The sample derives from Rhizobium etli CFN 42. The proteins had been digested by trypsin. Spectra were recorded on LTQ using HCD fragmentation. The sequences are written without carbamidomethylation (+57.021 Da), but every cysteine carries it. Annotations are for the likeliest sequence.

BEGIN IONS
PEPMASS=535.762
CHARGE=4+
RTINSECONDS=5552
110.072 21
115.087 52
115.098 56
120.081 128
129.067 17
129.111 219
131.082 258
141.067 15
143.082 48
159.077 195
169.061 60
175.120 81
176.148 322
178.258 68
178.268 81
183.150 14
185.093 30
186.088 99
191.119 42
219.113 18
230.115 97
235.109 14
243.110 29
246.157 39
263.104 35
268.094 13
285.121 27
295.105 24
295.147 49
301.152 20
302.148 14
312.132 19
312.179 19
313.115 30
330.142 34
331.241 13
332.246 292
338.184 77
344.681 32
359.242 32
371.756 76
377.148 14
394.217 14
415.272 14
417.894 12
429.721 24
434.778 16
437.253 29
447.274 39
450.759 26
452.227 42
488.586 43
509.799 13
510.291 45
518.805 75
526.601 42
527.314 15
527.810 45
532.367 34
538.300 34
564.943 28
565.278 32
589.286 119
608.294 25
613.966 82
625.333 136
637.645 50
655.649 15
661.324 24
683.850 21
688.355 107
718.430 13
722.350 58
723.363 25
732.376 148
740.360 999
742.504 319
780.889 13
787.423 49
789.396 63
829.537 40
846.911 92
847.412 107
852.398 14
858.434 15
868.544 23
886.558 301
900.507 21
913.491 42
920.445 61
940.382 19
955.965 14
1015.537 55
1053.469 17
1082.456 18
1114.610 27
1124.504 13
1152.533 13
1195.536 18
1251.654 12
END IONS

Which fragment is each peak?
110.072 (imm(H)), 120.081 (imm(F)), 131.082 (a2), 141.067 (b2-H2O), 159.077 (b2), 175.120 (y1), 230.115 (b3), 295.147 (y4++), 301.152 (b4), 338.184 (y2), 344.681 (y5++), 377.148 (int(FDN)), 394.217 (y6++), 417.894 (y10+++), 450.759 (y7++), 452.227 (y3), 488.586 (y12+++), 526.601 (y13+++), 564.943 (y14+++), 565.278 (y14+++ isotope), 589.286 (y4), 613.966 (y15+++), 637.645 (y16+++), 661.324 (y17+++), 683.850 (y11++), 688.355 (y5), 732.376 (y12++), 780.889 (y13-NH3++), 787.423 (y6), 789.396 (y13++), 846.911 (y14++), 847.412 (y14++ isotope), 900.507 (y7), 920.445 (y15++), 955.965 (y16++), 1015.537 (y8), 1114.610 (y9), 1251.654 (y10)

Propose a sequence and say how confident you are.
1) SAAAFDNPDHVDIVVHNYR | 99%

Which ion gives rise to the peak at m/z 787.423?
mz=787.423; ion=y6; description=the last 6 residues (VVHNYR), charge 1+

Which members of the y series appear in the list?
y1, y2, y3, y4, y5, y6, y7, y8, y9, y10, y11, y12, y13, y14, y15, y16 and y17.

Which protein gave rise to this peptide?
Probable epoxide hydrolase protein (RHE_CH02414, Q2K7J4), residues 246 to 264.